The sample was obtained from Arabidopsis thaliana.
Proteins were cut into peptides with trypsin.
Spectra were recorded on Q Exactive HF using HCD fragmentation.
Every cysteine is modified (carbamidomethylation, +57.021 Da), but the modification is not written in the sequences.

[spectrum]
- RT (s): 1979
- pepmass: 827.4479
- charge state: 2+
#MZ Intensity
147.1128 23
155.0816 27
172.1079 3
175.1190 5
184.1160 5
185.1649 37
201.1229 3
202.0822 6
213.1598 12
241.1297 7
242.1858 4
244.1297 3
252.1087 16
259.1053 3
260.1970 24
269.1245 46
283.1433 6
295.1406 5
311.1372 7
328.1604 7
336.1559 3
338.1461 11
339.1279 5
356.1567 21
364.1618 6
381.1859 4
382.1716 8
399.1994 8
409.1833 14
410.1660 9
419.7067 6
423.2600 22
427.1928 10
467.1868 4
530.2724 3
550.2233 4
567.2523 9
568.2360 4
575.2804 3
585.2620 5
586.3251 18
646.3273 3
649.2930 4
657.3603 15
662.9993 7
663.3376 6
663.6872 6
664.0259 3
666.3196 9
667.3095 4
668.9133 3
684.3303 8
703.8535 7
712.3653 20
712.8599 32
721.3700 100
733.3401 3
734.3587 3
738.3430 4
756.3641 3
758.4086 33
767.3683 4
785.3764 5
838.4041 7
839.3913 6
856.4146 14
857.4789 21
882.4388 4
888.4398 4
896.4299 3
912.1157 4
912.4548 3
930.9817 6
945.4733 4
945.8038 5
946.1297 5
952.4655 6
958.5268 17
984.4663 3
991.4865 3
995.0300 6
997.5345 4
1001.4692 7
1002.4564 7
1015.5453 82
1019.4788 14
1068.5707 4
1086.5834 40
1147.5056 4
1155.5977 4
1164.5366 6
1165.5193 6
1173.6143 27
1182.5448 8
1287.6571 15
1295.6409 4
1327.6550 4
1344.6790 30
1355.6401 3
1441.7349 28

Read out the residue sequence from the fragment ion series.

With a charge of 2+, the precursor at m/z 827.4479 amounts to 1652.881 Da as a neutral molecule.

For the y series, read from the C-terminus and start from water plus a proton (19.018):
y1 147.1128: +128.0950 = K
y2 260.1970: +113.0842 = L/I
y3 423.2600: +163.0630 = Y
y4 586.3251: +163.0651 = Y
y5 657.3603: +71.0352 = A
y6 758.4086: +101.0483 = T
y7 857.4789: +99.0703 = V
y8 958.5268: +101.0479 = T
y9 1015.5453: +57.0185 = G
y10 1086.5834: +71.0381 = A
y11 1173.6143: +87.0309 = S
y12 1287.6571: +114.0428 = N
y13 1344.6790: +57.0219 = G
y14 1441.7349: +97.0559 = P
From the last y ion to the intact peptide (MH+): 212.15 = a gap, perhaps L/I + V

b series, reading in from the N-terminus, initial value a proton (1.007):
b2 213.1598: +212.1525 = a gap, perhaps L/I + V
b ion 997.5345: +784.3747 = a stretch that the mass alone does not identify
b ion 1068.5707: +71.0362 = A

The steps fix <212.1525>PGNSAGTVTAYYLK, where a mass stands for residues that they leave open. L = Leu or Ile.

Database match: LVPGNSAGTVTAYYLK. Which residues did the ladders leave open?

212.1525 = LV (calculated 212.152)
Whole peptide: calculated 1652.877 Da, measured 1652.881.

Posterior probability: 99%
Matched peaks: 147.11 [y1+], 155.08 [int. PG], 185.16 [a2+], 201.12 [int. TV], 202.08 [int. NS], 213.16 [b2+], 242.19 [y2-H2O+], 259.11 [int. GNS], 260.20 [y2+], 269.12 [int. PGN], 336.16 [int. TAY], 356.16 [int. PGNS], 423.26 [y3+], 427.19 [int. PGNSA], 586.33 [y4+], 657.36 [y5+], 712.37 [y14-H2O++], 712.86 [y14-NH3++], 721.37 [y14++], 758.41 [y6+], 857.48 [y7+], 958.53 [y8+], 997.53 [b11+], 1015.55 [y9+], 1068.57 [b12+], 1086.58 [y10+], 1155.60 [y11-H2O+], 1173.61 [y11+], 1287.66 [y12+], 1327.66 [y13-NH3+], 1344.68 [y13+], 1441.73 [y14+]